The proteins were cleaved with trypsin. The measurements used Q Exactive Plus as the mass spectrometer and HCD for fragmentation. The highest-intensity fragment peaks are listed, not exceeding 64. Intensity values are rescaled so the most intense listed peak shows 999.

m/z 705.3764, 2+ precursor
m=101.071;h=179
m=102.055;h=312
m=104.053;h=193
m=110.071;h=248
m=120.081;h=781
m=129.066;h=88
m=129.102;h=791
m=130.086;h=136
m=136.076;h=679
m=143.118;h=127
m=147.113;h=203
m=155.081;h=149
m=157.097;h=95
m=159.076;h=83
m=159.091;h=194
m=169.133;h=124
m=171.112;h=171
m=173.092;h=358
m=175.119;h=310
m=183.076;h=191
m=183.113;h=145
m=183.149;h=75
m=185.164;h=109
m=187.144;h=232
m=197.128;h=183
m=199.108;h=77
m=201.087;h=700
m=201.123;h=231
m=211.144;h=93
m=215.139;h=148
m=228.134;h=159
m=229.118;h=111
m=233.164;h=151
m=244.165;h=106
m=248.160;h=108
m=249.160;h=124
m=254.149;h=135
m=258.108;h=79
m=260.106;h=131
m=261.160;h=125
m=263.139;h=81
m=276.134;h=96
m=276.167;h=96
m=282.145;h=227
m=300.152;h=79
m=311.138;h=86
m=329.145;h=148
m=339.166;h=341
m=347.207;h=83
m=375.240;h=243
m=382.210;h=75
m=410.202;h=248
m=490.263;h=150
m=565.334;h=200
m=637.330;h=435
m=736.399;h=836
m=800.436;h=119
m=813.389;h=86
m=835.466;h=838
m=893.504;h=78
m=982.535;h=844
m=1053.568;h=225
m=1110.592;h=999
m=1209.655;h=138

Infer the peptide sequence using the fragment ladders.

The neutral mass is 1408.738 Da for the 2+ precursor at m/z 705.3764.

y ladder, starting at 19.018 for water plus a proton, read from the C-terminus:
y1 175.119: +156.101 = R
y2 276.167: +101.048 = T
y4 490.263: +214.096 = possibly D + V (order not shown)
y5 637.330: +147.067 = F
y6 736.399: +99.069 = V
y7 835.466: +99.067 = V
y8 982.535: +147.069 = F
y9 1053.568: +71.033 = A
y10 1110.592: +57.024 = G
y11 1209.655: +99.063 = V
Gap between the last y ion and the whole peptide (MH+): 200.09 = possibly A + E (order not shown)

b series, N-terminal residue first, counted from a proton (1.007):
b2 201.087: +200.080 = possibly A + E, or C + P (order not shown)
b3 300.152: +99.065 = V

Sequence with mass gaps: [gap 200.080]VGAFVVF[gap 214.096]TR.

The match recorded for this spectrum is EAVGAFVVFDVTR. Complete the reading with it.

EA weighs 200.080, for the gap of 200.080.
DV weighs 214.095, for the gap of 214.096.
Peptide mass: 1408.735 Da (calculated).

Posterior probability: 0.99
Peak labels: 175.12 y1; 276.17 y2; 490.26 y4; 637.33 y5; 736.40 y6; 835.47 y7; 982.54 y8; 1053.57 y9; 1110.59 y10; 1209.66 y11; 201.09 b2; 300.15 b3; 183.08 b2-H2O; 282.15 b3-H2O; 339.17 b4-H2O; 410.20 b5-H2O; 102.06 a1; 173.09 a2; 101.07 internal GA-CO; 129.07 internal GA; 129.10 internal VG-CO; 143.12 internal AV-CO; 157.10 internal VG; 171.11 internal AV; 183.11 internal VT-H2O; 201.12 internal VT; 228.13 internal AVG; 276.13 internal GAF; 120.08 immonium F